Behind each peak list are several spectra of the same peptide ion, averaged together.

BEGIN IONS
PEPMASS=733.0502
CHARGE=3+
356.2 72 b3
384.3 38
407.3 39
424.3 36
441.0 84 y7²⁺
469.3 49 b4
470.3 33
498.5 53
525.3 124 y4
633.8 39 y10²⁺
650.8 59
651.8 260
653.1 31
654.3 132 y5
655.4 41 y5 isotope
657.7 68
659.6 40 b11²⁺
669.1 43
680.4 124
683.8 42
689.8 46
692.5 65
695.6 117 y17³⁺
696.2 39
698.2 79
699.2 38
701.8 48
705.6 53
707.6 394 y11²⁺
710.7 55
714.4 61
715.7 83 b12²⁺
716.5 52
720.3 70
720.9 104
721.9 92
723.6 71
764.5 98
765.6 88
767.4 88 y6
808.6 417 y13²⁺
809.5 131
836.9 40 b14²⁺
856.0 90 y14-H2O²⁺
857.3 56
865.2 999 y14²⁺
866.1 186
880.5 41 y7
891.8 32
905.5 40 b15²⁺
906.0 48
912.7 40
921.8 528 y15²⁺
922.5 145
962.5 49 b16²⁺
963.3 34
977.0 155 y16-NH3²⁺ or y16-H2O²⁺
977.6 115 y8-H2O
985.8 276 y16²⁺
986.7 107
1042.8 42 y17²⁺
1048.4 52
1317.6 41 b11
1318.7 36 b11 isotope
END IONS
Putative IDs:
#1 LNQILSDFRDDLLEHNVR - very high
Elemental formula: C95H153N29O31; Matched intensity: 60%; Protein match: Acetyl-CoA carboxylase (cut6, P78820); Organism: Schizosaccharomyces pombe; Order taken from the database: S6-D7, R9-D11, V17-R18

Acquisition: Sample origin: Schizosaccharomyces pombe. Fragmentation = CID. Fragment tolerance: 0.5 m/z.